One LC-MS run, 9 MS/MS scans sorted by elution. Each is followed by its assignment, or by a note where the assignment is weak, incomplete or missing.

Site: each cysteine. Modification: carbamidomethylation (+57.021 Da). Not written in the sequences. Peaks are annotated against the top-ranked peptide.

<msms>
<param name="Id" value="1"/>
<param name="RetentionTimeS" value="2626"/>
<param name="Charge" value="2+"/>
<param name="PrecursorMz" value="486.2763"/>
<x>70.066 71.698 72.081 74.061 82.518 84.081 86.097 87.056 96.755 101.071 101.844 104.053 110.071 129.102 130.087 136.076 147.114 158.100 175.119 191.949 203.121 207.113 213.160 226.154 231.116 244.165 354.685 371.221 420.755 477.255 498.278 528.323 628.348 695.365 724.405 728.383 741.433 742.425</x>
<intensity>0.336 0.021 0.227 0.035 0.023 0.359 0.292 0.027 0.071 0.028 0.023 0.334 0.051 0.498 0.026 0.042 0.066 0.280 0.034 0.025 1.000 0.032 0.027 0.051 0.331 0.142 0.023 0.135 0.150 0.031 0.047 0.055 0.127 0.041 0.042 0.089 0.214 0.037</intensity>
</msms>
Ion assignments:
mz,ion
147.114,y1
244.165,y2
628.348,y5
741.433,y6
371.221,y6^2
420.755,y7^2
231.116,b2
728.383,b6
129.102,y1-H2O
130.087,y1-NH3
226.154,y2-H2O
724.405,y6-NH3
203.121,a2
213.160,internal VL
498.278,internal LNRN
70.066,imm P
72.081,imm V
84.081,imm K-NH3
86.097,imm L/I
87.056,imm N
104.053,imm M
Interpretation: MVLNRNPK
Estimated probability: 99%

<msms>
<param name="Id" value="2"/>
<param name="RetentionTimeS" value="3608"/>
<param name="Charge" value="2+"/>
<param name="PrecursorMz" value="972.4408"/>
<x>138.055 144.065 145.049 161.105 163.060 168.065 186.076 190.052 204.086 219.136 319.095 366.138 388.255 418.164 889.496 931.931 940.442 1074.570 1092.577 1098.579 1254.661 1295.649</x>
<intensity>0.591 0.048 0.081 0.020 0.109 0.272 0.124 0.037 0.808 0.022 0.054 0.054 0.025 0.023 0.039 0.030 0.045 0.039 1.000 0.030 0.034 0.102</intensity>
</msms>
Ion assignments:
mz,ion
388.255,y3
190.052,b1
319.095,b2
418.164,b3
940.442,prec-CH4SO^2
Interpretation: (ac)-M(ox)EVTQTNSNHNNQLQK
Estimated probability: 90%

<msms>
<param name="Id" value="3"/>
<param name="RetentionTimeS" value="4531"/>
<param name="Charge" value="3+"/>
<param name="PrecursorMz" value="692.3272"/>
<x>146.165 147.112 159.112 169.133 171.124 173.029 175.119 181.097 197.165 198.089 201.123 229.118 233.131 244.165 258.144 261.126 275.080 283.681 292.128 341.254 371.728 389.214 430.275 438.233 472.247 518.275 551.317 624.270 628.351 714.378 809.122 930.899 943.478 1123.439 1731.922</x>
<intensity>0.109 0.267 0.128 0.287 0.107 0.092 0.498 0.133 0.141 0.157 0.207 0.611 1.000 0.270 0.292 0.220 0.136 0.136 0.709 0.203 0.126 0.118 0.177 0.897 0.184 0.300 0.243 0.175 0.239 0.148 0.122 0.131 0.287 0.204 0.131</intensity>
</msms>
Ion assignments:
mz,ion
147.112,y1
438.233,y3
551.317,y4
714.378,y5
341.254,b3
258.144,y2-NH3
Interpretation: KVIENM(ox)QNNCNYIYQK
Estimated probability: 90%

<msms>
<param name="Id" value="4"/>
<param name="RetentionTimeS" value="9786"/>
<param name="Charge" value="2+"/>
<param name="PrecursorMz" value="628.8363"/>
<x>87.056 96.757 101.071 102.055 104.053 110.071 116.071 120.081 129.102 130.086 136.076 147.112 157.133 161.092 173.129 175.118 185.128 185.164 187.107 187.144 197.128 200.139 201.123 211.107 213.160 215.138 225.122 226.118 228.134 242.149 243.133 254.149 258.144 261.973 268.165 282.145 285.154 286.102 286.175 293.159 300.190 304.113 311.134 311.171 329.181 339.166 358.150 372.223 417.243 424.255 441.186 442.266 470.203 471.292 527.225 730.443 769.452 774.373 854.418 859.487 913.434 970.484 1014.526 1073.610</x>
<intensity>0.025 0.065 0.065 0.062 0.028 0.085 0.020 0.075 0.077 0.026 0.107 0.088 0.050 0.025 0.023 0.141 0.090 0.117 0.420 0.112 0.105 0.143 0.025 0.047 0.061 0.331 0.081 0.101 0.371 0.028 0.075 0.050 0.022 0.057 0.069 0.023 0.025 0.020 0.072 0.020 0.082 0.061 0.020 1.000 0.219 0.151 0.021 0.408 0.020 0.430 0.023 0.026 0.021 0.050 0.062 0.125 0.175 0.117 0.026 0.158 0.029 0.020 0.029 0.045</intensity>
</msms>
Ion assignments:
mz,ion
147.112,y1
372.223,y3
471.292,y4
769.452,y7
1014.526,y10
243.133,b2
129.102,y1-H2O
130.086,y1-NH3
258.144,y2-NH3
225.122,b2-H2O
282.145,b3-H2O
339.166,b4-H2O
470.203,b5-H2O
527.225,b6-H2O
102.055,a1
215.138,a2
228.134,internal LGG
101.071,imm Q
104.053,imm M
Interpretation: ELGGMGLQVPQK
Estimated probability: 90%
Probably co-isolated: IATLEGAGVVVTK [z=2] - b2 185.128, b3 286.175, y8 730.443, y9 859.487, y11 1073.610

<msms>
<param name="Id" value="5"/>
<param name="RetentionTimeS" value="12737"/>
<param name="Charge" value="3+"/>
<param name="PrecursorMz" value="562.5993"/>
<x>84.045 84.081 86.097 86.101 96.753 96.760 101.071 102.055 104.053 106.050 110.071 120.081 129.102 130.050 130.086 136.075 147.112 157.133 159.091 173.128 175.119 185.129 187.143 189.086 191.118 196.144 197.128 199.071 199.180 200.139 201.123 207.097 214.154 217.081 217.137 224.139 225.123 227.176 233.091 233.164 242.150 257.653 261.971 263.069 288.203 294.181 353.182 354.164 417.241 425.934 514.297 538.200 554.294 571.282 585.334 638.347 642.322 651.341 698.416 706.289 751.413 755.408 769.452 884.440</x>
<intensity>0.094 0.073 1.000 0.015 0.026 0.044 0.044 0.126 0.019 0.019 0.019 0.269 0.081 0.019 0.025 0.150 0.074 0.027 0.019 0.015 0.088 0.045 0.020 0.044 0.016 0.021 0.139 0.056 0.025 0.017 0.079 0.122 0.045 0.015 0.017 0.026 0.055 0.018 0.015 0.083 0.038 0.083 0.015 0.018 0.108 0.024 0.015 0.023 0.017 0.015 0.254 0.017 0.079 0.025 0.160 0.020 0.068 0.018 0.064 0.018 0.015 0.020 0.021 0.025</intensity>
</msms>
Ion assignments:
mz,ion
175.119,y1
288.203,y2
417.241,y3
514.297,y4
257.653,y4^2
585.334,y5
698.416,y6
769.452,y7
538.200,b5
191.118,a2
157.133,internal AL-CO
185.129,internal AL
189.086,internal SE-CO
199.071,internal SE-H2O
217.081,internal SE
263.069,internal M(ox)D
84.045,imm E-H2O
86.097,imm L/I
102.055,imm E
104.053,imm M
120.081,imm F
136.075,imm Y
Interpretation: FAM(ox)DGYSEALAPELR
Estimated probability: 99%

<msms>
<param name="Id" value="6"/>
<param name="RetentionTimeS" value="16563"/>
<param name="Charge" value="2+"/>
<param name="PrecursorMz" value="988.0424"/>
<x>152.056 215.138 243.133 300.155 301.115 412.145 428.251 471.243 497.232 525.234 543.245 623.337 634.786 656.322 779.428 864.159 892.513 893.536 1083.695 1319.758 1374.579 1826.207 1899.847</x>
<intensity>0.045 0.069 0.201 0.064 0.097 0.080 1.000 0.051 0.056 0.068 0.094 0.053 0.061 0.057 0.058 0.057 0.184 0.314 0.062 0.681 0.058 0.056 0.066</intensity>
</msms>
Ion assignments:
mz,ion
428.251,y4
893.536,y9
1319.758,y13
243.133,b2
300.155,b3
543.245,b5
656.322,b6
525.234,b5-H2O
215.138,a2
301.115,internal GQD
623.337,internal PSELPV
Interpretation: LEGQDLPSELPVGVIPPSK
Estimated probability: 90%

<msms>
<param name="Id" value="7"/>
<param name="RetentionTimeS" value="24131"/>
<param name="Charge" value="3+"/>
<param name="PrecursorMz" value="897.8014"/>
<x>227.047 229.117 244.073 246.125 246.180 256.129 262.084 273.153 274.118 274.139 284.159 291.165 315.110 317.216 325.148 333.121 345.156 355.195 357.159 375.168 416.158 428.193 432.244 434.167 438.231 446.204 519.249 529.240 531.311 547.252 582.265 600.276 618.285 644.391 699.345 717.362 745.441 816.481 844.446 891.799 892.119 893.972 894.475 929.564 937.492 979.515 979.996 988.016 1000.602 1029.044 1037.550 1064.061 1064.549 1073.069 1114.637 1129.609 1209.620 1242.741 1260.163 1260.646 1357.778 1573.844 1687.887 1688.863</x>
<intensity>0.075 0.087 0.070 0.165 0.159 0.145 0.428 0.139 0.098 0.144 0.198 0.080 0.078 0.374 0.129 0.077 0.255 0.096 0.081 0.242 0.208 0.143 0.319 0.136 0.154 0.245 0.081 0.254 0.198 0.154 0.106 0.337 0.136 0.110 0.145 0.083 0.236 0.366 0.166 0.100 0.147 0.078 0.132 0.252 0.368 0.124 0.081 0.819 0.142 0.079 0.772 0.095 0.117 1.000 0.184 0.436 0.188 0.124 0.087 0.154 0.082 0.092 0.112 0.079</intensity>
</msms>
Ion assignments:
mz,ion
246.180,y2
317.216,y3
432.244,y4
531.311,y5
644.391,y6
745.441,y7
816.481,y8
929.564,y9
1000.602,y10
1114.637,y11
1242.741,y12
1357.778,y13
1573.844,y15
1687.887,y16
844.446,y16^2
893.972,y17^2
937.492,y18^2
988.016,y19^2
1037.550,y20^2
1073.069,y21^2
1129.609,y22^2
1209.620,y23^2
1260.163,y24^2
274.139,b3
434.167,b4
547.252,b5
618.285,b6
717.362,b7
979.515,y19-NH3^2
1029.044,y20-NH3^2
1064.061,y21-H2O^2
1064.549,y21-NH3^2
256.129,b3-H2O
416.158,b4-H2O
529.240,b5-H2O
600.276,b6-H2O
699.345,b7-H2O
891.799,prec-H2O^3
892.119,prec-NH3^3
244.073,internal TC-H2O
262.084,internal TC
315.110,internal ATC-H2O
333.121,internal ATC
345.156,internal CLA
357.159,internal TCL-H2O
375.168,internal TCL
446.204,internal ATCL
894.475,y17^2 M+1
Interpretation: TATCLAVTSVNSEDKNALATLVDAVK
Estimated probability: 99%

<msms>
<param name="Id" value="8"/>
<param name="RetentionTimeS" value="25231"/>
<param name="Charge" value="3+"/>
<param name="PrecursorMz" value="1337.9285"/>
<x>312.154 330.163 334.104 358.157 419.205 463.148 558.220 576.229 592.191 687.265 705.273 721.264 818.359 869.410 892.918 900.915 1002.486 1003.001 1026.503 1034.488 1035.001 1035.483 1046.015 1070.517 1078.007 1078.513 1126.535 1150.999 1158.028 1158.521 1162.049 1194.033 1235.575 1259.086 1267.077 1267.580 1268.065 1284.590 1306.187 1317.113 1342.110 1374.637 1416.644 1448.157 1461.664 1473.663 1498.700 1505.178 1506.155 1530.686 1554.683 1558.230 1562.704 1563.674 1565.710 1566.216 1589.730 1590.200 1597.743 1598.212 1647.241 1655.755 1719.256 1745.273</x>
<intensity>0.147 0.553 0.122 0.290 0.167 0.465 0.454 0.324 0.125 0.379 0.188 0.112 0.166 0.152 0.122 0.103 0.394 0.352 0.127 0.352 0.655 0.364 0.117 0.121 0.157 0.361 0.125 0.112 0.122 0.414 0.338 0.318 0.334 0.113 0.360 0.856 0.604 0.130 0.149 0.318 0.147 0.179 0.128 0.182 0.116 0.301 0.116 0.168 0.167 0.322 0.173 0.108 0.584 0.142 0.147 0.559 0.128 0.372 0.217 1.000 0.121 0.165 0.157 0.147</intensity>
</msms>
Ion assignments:
mz,ion
419.205,y3
900.915,y15^2
1034.488,y18^2
1078.007,y19^2
1158.028,y20^2
1267.077,y22^2
1505.178,y26^2
330.163,b3
576.229,b5
705.273,b6
818.359,b7
1655.755,y13-NH3
1046.015,y19-CH4SO^2
312.154,b3-H2O
558.220,b5-H2O
687.265,b6-H2O
334.104,internal SMD
358.157,internal DEI
463.148,internal ESMD
1078.513,y19^2 M+1
1267.580,y22^2 M+1
Interpretation: LESMDEIANDFDVFACSPGLGAFELLKDETM(ox)MPM(ox)R
Estimated probability: 45%
Could also be: LESMDEIANDFDVFACSPGLGAFELLKDETMM(ox)PM(ox)R - 40%

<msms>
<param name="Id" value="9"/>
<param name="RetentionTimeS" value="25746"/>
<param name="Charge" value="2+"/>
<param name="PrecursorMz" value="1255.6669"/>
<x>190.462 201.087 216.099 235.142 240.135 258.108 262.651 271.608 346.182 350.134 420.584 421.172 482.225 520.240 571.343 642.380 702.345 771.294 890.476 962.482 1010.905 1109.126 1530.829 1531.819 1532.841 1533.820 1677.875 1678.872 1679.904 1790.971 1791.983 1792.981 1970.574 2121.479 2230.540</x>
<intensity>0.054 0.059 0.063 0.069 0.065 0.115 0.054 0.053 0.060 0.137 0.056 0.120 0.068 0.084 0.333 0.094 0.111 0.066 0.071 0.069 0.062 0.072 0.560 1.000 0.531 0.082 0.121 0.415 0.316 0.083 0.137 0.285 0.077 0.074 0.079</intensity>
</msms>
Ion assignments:
mz,ion
571.343,y5
642.380,y6
1530.829,y14
1677.875,y15
1790.971,y16
520.240,b5
702.345,b7-H2O
235.142,a2
258.108,internal GEA
350.134,internal YGE
421.172,internal YGEA
1791.983,y16 M+1
1792.981,y16 M+2
Interpretation: VYGEASILFPLMVAETFAPVVEK
Estimated probability: 90%

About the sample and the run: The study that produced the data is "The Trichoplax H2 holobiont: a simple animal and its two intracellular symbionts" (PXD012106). This one is from Trichoplax sp. H2. Experimental condition: material: whole animals. The proteins underwent trypsin digestion. Fragmentation: HCD; instrument: Q Exactive.